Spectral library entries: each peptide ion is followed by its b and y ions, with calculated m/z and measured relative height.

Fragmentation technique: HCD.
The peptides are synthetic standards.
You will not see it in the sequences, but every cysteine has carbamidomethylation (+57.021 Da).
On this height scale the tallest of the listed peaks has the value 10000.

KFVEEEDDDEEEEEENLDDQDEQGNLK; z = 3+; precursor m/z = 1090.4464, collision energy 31
147.113|2729 "y1"
260.197|3374 "y2"
276.171|2477 "b2"
317.166|599 "b5++"
374.240|1615 "y3"
375.239|6533 "b3"
431.261|9243 "y4"
559.320|3743 "y5"
633.324|6230 "b5"
683.270|3037 "b11++"
688.362|7676 "y6"
747.791|782 "b12++"
759.339|1461 "y13++"
762.367|3997 "b6"
803.389|3257 "y7"
877.394|1328 "b7"
931.448|4458 "y8"
941.355|1353 "b15++"
992.421|1831 "b8"
1046.475|4878 "y9"
1054.919|10000 "b17++"
1107.448|4207 "b9"
1161.502|6191 "y10"
1236.490|4497 "b10"
1274.586|4534 "y11"
1365.533|2118 "b11"
1388.629|2070 "y12"
1494.575|2374 "b12"
1505.571|309 "b25++"
1517.671|2043 "y13"
1623.618|511 "b13"
1752.661|1381 "b14"
1881.703|1184 "b15"

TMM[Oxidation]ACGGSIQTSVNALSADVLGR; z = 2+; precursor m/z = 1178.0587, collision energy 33
175.119|2466 "y1"
232.140|4287 "y2"
233.095|999 "b2"
345.224|3381 "y3"
380.131|3582 "b3"
444.293|7314 "y4"
451.168|2144 "b4"
559.320|2825 "y5"
630.357|3062 "y6"
668.220|1088 "b6"
717.389|8726 "y7"
725.242|235 "b7"
830.473|4338 "y8"
901.510|3491 "y9"
1015.553|8779 "y10"
1114.621|2915 "y11"
1201.654|6929 "y12"
1302.701|9019 "y13"
1430.760|10000 "y14"
1543.844|3896 "y15"
1630.876|2448 "y16"
1687.897|1884 "y17"
1744.919|4294 "y18"

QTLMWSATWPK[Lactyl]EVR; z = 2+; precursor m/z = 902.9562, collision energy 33
175.119|1901 "y1"
230.114|2808 "b2"
274.187|1377 "y2"
343.198|2258 "b3"
403.230|335 "y3"
474.238|626 "b4"
603.346|221 "y4"
660.317|134 "b5"
666.341|92 "y10++"
700.399|5859 "y5"
747.349|240 "b6"
818.387|85 "b7"
886.478|3030 "y6"
987.526|3735 "y7"
1058.563|4167 "y8"
1145.595|10000 "y9"
1331.674|7056 "y10"
1462.715|3562 "y11"
1575.799|1539 "y12"
1676.846|134 "y13"

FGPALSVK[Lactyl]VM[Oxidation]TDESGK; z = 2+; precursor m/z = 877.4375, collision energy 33
147.113|4954 "y1"
204.134|4695 "y2"
205.097|495 "b2"
291.166|3000 "y3"
302.150|3394 "b3"
373.187|4194 "b4"
420.209|1455 "y4"
486.271|1326 "b5"
486.282|1326 "b9++"
535.236|963 "y5"
541.755|670 "y9++"
573.303|738 "b6"
591.290|587 "y10++"
636.284|3079 "y6"
732.358|660 "b13++"
775.393|1103 "y14++"
783.319|3003 "y7"
882.387|4016 "y8"
971.556|710 "b9"
1082.503|7598 "y9"
1118.591|754 "b10"
1181.572|3145 "y10"
1268.604|10000 "y11"
1452.725|564 "y13"

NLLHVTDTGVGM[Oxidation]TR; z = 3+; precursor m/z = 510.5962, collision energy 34
175.119|1421 "y1"
212.105|70 "y3++"
228.134|880 "b2"
240.615|134 "y4++"
276.167|731 "y2"
290.150|360 "y5++"
318.660|57 "y6++"
341.218|393 "b3"
369.184|58 "y7++"
397.214|129 "b7++"
423.202|671 "y3"
447.738|100 "b8++"
478.277|1702 "b4"
480.223|10000 "y4"
577.346|1427 "b5"
579.292|1769 "y5"
595.285|171 "y11++"
636.313|2471 "y6"
651.827|130 "y12++"
678.393|406 "b6"
737.361|603 "y7"
793.420|1117 "b7"
852.388|244 "y8"
894.468|224 "b8"
951.489|1553 "b9"
953.436|527 "y9"
1052.504|341 "y10"

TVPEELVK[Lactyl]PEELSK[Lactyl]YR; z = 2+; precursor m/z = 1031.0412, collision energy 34
175.119|594 "y1"
201.123|280 "b2"
298.176|223 "b3"
338.182|239 "y2"
427.219|173 "b4"
538.298|189 "y3"
556.261|375 "b5"
625.330|352 "y4"
647.338|144 "y9++"
669.345|417 "b6"
738.414|499 "y5"
768.414|491 "b7"
867.457|623 "y6"
996.500|269 "y7"
1093.552|10000 "y8"
1293.668|4172 "y9"
1392.737|1858 "y10"
1505.821|685 "y11"
1634.864|437 "y12"
1860.959|174 "y14"

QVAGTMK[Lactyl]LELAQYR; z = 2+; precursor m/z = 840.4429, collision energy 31
175.119|10000 "y1"
228.134|2434 "b2"
299.171|1349 "b3"
338.182|2834 "y2"
356.193|679 "b4"
466.241|3662 "y3"
537.278|8467 "y4"
572.308|385 "b10++"
650.362|9702 "y5"
779.405|7207 "y6"
788.397|496 "b7"
892.489|4277 "y7"
1030.524|652 "b9"
1092.605|6768 "y8"
1143.608|1290 "b10"
1324.693|167 "y10"
1452.752|177 "y12"

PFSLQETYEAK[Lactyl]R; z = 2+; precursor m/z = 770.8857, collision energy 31
175.119|3162 "y1"
245.128|7432 "b2"
332.160|10000 "b3"
375.235|633 "y2"
445.245|1289 "b4"
446.272|2639 "y3"
548.767|28 "y8++"
573.303|1304 "b5"
575.315|2440 "y4"
648.825|66 "y10++"
683.830|17 "b11++"
702.346|545 "b6"
722.359|595 "y11++"
738.378|2773 "y5"
803.393|224 "b7"
839.426|5088 "y6"
968.468|7080 "y7"
1095.499|132 "b9"
1096.527|6367 "y8"
1209.611|3281 "y9"
1296.643|6636 "y10"
1366.652|61 "b11"
1443.711|2382 "y11"

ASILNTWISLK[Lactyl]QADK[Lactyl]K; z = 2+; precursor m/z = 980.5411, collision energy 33
147.113|1666 "y1"
159.076|352 "b2"
272.160|3345 "b3"
347.229|5654 "y2"
385.245|1183 "b4"
462.256|2471 "y3"
533.293|2717 "y4"
600.335|626 "b6"
661.352|3423 "y5"
861.468|4778 "y6"
899.499|400 "b8"
974.552|2249 "y7"
1061.584|10000 "y8"
1174.668|6040 "y9"
1360.747|2976 "y10"
1461.795|1854 "y11"
1575.838|2035 "y12"